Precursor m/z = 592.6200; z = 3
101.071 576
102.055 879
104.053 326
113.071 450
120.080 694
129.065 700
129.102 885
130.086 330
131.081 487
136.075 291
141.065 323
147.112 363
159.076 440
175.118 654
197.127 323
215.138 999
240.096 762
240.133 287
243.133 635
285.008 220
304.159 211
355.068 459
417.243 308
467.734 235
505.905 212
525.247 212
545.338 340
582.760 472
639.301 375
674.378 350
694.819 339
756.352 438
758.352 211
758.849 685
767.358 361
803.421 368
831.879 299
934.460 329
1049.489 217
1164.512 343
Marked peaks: 175.118 -> y1 +R, 304.159 -> y2 +E, 417.243 -> y3 +L, 545.338 -> y4 +K, 674.378 -> y5 +E, 803.421 -> y6 +E, 934.460 -> y7 +M, 467.734 -> y7^2, 1049.489 -> y8 +D, 525.247 -> y8^2, 1164.512 -> y9 +D, 582.760 -> y9^2, 639.301 -> y10^2 +L, 767.358 -> y12^2 +QQ, 831.879 -> y13^2 +E, 243.133 -> b2 +IE, 694.819 -> y11-17^2, 758.352 -> y12-18^2, 758.849 -> y12-17^2, 215.138 -> a2, 101.071 -> Imm-Q, 102.055 -> Imm-E, 104.053 -> Imm-M
Suggested sequence: IEQQLDDMEEKLER
Est. probability: 99%
Alternatives: nothing close
Modifications: none | Chemical formula: C73H122N20O29S | Source protein: BMA-MYO-3 (Bma-myo-3, A0A1P6BIP7) | Position in protein: 1041-1054 | Taxon: Brugia malayi | Precursor neutral mass: 1774.838 Da | Order not shown by the fragments: none

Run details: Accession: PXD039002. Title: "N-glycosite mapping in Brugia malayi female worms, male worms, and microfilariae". The sample was taken from Brugia malayi. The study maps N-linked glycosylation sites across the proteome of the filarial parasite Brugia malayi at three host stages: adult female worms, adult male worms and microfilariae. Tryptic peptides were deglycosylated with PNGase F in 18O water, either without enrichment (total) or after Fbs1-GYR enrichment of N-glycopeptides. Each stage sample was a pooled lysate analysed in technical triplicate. Conditions of this sample: material: whole worms; time: adult male; treatment: PNGase F deglycosylation in 18O water; extract: total tryptic peptides (no enrichment). Protease for the digest: trypsin. Spectra were acquired on Q Exactive.